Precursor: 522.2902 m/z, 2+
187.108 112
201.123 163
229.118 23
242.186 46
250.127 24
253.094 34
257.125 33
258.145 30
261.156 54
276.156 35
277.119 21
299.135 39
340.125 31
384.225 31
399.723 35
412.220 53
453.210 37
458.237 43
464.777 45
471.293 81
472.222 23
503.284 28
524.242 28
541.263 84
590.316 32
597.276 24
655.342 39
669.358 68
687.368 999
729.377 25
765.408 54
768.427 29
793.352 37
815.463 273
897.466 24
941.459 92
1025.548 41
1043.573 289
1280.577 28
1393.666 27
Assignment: DLKPSNLEK
Confidence in the match: 0.99
Molecular formula: C45H78N12O16; Theoretical neutral mass: 1042.5659 Da; Intensity explained: 73%; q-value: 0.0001; From protein: Nucleoporin NUP188 (NUP188, P52593); Residues: 867-875; Organism: Saccharomyces cerevisiae; Precursor neutral mass: 1042.566 Da
Identified fragments: 201.123 (a2), 229.118 (b2), 242.186 (internal LK), 258.145 (y2-H2O), 276.156 (y2), 299.135 (internal PSN), 399.723 (y7-NH3++), 412.220 (internal PSNL), 464.777 (y8++), 503.284 (y4), 541.263 (internal PSNLE), 590.316 (y5), 655.342 (b6), 669.358 (y6-H2O), 687.368 (y6), 768.427 (b7), 815.463 (y7), 897.466 (b8), 1043.573 (parent)

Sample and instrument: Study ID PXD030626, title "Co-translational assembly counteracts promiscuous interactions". The sample under study is from Saccharomyces cerevisiae. The sample: material: affinity pull-down eluate. For digestion, trypsin was used. Instrument of acquisition: Orbitrap Fusion Lumos. Fragments with a clear isotope pattern were recalculated as singly charged ions.